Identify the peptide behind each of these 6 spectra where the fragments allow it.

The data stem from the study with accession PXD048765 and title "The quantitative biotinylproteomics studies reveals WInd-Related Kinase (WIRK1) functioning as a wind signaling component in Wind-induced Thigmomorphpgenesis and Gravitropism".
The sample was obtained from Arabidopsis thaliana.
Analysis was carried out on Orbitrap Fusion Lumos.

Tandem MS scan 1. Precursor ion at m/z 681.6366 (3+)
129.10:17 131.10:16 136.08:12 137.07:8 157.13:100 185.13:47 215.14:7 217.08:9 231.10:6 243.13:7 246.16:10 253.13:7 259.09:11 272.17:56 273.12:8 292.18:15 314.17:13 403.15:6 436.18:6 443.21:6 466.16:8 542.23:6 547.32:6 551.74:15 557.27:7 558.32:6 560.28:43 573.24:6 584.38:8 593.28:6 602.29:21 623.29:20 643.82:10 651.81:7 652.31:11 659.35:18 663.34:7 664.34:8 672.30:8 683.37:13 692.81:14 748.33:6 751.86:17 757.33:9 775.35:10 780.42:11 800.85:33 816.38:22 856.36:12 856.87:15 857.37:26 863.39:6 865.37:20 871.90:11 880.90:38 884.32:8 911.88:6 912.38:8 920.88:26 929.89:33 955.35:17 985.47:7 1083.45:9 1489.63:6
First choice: ALEESESTLKANDTDS[Phospho]PR - good
Fragment matches: 272.17 -> y2, 884.32 -> y7, 955.35 -> y8, 1083.45 -> y9, 542.23 -> y9++, 692.81 -> y12++, 757.33 -> y13++, 800.85 -> y14++, 865.37 -> y15++, 929.89 -> y16++, 185.13 -> b2, 314.17 -> b3, 443.21 -> b4, 557.27 -> y5-H3PO4, 672.30 -> y6-H3PO4, 857.37 -> y8-H3PO4, 985.47 -> y9-H3PO4, 643.82 -> y12-H3PO4++, 748.33 -> y13-H2O++, 751.86 -> y14-H3PO4++, 816.38 -> y15-H3PO4++, 856.36 -> y15-H2O++, 880.90 -> y16-H3PO4++, 920.88 -> y16-H2O++, 157.13 -> a2, 215.14 -> internal-TL, 217.08 -> internal-ES, 231.10 -> internal-EE-CO, 243.13 -> internal-LE, 259.09 -> internal-EE, 856.87 -> y15-H2O++ 13C

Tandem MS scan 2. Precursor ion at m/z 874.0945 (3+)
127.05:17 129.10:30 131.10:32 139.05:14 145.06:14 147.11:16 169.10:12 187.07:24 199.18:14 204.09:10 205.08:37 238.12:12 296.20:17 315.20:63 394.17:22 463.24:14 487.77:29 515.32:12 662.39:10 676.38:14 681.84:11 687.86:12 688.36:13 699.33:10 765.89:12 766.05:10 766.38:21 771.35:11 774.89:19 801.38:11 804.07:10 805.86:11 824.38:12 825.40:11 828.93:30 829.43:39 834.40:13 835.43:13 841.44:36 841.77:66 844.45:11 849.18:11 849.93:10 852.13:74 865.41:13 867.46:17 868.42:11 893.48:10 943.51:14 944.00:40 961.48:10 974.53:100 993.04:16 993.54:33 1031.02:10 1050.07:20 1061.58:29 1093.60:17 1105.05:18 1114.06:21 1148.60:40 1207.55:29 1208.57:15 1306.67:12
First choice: unknown

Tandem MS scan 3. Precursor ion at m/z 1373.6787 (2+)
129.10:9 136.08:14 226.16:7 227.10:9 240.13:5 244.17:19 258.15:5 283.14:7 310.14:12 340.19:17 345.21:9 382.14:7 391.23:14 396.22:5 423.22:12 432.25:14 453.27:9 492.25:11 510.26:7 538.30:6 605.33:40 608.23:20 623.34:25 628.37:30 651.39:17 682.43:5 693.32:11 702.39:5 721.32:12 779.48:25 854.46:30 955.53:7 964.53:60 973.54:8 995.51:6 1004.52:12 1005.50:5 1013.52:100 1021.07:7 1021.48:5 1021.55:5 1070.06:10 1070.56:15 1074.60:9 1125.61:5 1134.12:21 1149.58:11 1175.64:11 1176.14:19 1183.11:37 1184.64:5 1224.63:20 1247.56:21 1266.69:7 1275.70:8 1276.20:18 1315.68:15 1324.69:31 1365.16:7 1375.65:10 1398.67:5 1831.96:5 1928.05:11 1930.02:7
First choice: IST[Phospho]PELPPPVFIKPES[Phospho]PEPVSTPK - good; alternatively IS[Phospho]TPELPPPVFIKPES[Phospho]PEPVSTPK - speculative
Fragment matches under the best match: 244.17 -> y2, 345.21 -> y3, 432.25 -> y4, 628.37 -> y6, 854.46 -> y8, 1247.56 -> y11, 1375.65 -> y12, 1013.52 -> y18++, 1070.06 -> y19++, 1183.11 -> y21++, 382.14 -> b3, 608.23 -> b5, 721.32 -> b6, 129.10 -> y1-H2O, 226.16 -> y2-H2O, 1149.58 -> y11-H3PO4, 1928.05 -> y18-H3PO4, 964.53 -> y18-H3PO4++, 1004.52 -> y18-H2O++, 1021.07 -> y19-H3PO4++, 1134.12 -> y21-H3PO4++, 1224.63 -> y22-H3PO4++, 510.26 -> b5-H3PO4, 623.34 -> b6-H3PO4, 693.32 -> a6, 1324.69 -> precursor-H3PO4++, 1365.16 -> precursor-NH3++, 227.10 -> internal-PE, 340.19 -> internal-PEL, 391.23 -> internal-PPPV, 423.22 -> internal-PEPV, 538.30 -> internal-PPPVF, 651.39 -> internal-PPPVFI, 682.43 -> internal-PPVFIK, 1021.55 -> y19-H3PO4++ 13C, 1070.56 -> y19++ 13C

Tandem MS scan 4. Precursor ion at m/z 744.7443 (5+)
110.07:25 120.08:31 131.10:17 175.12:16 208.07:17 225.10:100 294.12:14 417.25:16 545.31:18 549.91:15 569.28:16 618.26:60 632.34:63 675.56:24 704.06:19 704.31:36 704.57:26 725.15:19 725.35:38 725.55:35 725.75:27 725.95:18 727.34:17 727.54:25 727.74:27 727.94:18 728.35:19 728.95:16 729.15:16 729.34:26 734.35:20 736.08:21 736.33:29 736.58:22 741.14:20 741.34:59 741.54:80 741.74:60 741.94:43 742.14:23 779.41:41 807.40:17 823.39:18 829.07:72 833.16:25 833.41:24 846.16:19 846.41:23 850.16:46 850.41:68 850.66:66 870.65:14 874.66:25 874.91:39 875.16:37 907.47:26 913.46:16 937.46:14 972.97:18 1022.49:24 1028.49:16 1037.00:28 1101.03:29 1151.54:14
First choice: SHS[Phospho]SAGFRPLDFHQQQQRPHFEDQFSQLER - fair; alternatively SHSS[Phospho]AGFRPLDFHQQQQRPHFEDQFSQLER - speculative
Fragment matches under the best match: 175.12 -> y1, 417.25 -> y3, 545.31 -> y4, 632.34 -> y5, 779.41 -> y6, 907.47 -> y7, 1022.49 -> y8, 1151.54 -> y9, 972.97 -> y15++, 1037.00 -> y16++, 1101.03 -> y17++, 829.07 -> y19+++, 937.46 -> y22+++, 727.34 -> y29^5, 225.10 -> b2, 618.26 -> b11++, 549.91 -> b14+++, 1028.49 -> y16-NH3++, 294.12 -> b3-H3PO4, 569.28 -> b11-H3PO4++, 725.15 -> precursor-H3PO4^5, 741.14 -> precursor-H2O^5, 741.34 -> precursor-NH3^5, 110.07 -> H immonium, 120.08 -> F immonium, 725.35 -> precursor-H3PO4^5 13C, 725.55 -> precursor-H3PO4^5 13C2, 725.75 -> precursor-H3PO4^5 13C3, 727.54 -> y29^5 13C, 727.74 -> y29^5 13C2, 727.94 -> y29^5 13C3, 741.54 -> precursor-NH3^5 13C, 741.74 -> precursor-NH3^5 13C2, 741.94 -> precursor-NH3^5 13C3

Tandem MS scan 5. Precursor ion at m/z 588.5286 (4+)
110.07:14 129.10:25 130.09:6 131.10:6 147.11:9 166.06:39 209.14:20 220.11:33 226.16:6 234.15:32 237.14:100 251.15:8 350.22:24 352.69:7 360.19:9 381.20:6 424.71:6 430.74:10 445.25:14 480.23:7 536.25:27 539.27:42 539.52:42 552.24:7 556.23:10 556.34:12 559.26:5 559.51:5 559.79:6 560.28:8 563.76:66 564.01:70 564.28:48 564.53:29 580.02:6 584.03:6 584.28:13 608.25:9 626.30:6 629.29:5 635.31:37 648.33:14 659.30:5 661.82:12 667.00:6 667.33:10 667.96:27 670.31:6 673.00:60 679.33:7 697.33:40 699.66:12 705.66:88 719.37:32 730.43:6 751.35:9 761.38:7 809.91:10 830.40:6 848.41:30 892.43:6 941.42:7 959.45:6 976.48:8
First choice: VHLSES[Phospho]PKAASSTQEAERESK - fair; alternatively VHLS[Phospho]ESPKAASSTQEAERESK - speculative
Fragment matches under the best match: 147.11 -> y1, 234.15 -> y2, 648.33 -> y5, 719.37 -> y6, 360.19 -> y6++, 848.41 -> y7, 424.71 -> y7++, 976.48 -> y8, 539.27 -> y9++, 626.30 -> y11++, 661.82 -> y12++, 697.33 -> y13++, 761.38 -> y14++, 809.91 -> y15++, 667.96 -> y18+++, 705.66 -> y19+++, 751.35 -> y20+++, 563.76 -> y20++++, 237.14 -> b2, 350.22 -> b3, 129.10 -> y1-H2O, 130.09 -> y1-NH3, 830.40 -> y7-H2O, 959.45 -> y8-NH3, 480.23 -> y8-NH3++, 635.31 -> b6-H3PO4, 941.42 -> b8-NH3, 430.74 -> b8-H3PO4++, 209.14 -> a2, 584.03 -> precursor-H2O++++, 584.28 -> precursor-NH3++++, 226.16 -> internal-PK, 251.15 -> internal-HL, 110.07 -> H immonium, 564.01 -> y20++++ 13C

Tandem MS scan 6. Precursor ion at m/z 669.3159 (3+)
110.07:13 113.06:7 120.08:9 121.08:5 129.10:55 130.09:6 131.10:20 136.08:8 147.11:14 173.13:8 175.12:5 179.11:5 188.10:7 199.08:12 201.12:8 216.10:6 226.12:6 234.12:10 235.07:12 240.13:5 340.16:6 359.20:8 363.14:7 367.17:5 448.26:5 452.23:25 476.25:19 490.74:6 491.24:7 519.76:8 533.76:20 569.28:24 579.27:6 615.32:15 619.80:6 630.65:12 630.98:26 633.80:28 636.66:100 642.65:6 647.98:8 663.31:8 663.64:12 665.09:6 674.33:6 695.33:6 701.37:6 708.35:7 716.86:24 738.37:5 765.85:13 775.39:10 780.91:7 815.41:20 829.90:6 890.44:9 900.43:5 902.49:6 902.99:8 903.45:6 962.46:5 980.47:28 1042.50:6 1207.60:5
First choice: unknown